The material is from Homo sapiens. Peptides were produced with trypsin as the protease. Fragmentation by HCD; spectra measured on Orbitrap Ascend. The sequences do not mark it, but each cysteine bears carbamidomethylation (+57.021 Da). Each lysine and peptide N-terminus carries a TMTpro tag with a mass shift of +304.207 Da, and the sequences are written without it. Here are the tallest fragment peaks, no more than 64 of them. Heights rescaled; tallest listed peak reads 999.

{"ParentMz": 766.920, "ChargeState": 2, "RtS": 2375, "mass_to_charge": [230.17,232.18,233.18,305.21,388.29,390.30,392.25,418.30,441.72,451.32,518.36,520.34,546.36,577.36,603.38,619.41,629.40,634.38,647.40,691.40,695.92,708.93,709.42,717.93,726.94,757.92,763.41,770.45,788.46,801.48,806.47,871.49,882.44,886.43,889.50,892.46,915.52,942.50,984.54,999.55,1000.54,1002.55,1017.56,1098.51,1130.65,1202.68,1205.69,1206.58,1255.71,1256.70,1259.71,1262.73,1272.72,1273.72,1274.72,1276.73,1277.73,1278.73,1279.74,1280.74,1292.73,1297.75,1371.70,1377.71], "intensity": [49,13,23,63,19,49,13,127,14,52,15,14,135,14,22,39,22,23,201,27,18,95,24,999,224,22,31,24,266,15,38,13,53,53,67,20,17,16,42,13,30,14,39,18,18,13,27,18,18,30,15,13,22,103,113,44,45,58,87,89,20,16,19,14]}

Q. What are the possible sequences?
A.
1. LQTPGGGS(ph)K	99%

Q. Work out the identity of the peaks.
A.
tag ion: 305.21
a1: 390.30
b1: 418.30
y1: 451.32
a2: 518.36
y2-H3PO4: 520.34
b2: 546.36
y3-H3PO4: 577.36
a3: 619.41
b3-H2O: 629.40
b3: 647.40
y5-H3PO4: 691.40
p-H3PO4++: 717.93
p-H2O++: 757.92
y6-H3PO4: 788.46
b5: 801.48
y6: 886.43
y7-H3PO4: 889.50
b7: 915.52
b8-H3PO4: 984.54
y8-H3PO4: 1017.56
y8-NH3: 1098.51

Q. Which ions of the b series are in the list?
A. b1, b2, b3, b5 and b7.

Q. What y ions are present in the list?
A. y1 and y6.